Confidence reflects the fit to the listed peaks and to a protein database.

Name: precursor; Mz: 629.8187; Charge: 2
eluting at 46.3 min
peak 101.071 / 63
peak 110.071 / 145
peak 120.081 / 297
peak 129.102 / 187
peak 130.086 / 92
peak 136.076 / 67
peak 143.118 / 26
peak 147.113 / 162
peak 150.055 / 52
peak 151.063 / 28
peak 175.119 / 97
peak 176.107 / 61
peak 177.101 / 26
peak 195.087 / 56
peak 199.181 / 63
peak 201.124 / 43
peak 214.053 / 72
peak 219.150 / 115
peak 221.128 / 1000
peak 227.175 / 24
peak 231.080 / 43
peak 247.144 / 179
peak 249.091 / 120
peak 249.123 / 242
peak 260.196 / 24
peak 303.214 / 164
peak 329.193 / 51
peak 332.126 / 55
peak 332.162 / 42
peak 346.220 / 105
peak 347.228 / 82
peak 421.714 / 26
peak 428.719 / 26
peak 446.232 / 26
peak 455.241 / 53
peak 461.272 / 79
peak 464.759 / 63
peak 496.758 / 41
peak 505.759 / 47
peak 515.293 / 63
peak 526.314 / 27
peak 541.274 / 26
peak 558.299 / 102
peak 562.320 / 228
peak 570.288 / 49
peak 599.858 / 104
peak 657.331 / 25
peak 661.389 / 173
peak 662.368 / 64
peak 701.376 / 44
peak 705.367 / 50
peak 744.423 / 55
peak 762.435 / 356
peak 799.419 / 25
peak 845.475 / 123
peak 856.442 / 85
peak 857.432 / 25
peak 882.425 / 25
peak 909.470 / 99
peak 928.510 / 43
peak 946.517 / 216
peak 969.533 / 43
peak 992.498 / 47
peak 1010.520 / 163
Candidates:
- TFTM(ox)TVTNSLK: 99%
Intensity explained: 64%
Backbone bonds with an ion: 9 of 10
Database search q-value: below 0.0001
Source protein: Transcobalamin-like C-terminal domain-containing protein (DPMN_089122, A0A9D4KVD0)
Measured neutral mass: 1257.623 Da
Peak annotations:
221.13: a(2)+
762.44: y(7)+
120.08: immonium F
249.12: b(2)+
562.32: y(5)+
946.52: y(9)-CH4SO+
129.10: y(1)-H2O+
661.39: y(6)+
1010.52: y(9)+
147.11: y(1)+
845.48: y(8)-CH4SO+
249.09: internal-TM(ox)
909.47: y(8)+
130.09: y(1)-NH3+
347.23: y(3)+
461.27: y(4)+
744.42: y(7)-H2O+
455.24: y(8)++
570.29: y(10)-H2O++
505.76: y(9)++
992.50: y(9)-H2O+
201.12: internal-TV
231.08: internal-TM(ox)-H2O
332.16: b(3)-H2O+
496.76: y(9)-H2O++
446.23: y(8)-H2O++
260.20: y(2)+

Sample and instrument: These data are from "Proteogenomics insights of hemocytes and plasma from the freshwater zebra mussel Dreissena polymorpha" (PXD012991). Organism of origin: Dreissena polymorpha. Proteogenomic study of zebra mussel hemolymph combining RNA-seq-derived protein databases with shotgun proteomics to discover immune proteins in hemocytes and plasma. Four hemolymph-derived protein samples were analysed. Proteins were cut into peptides with trypsin. Acquired on Q Exactive.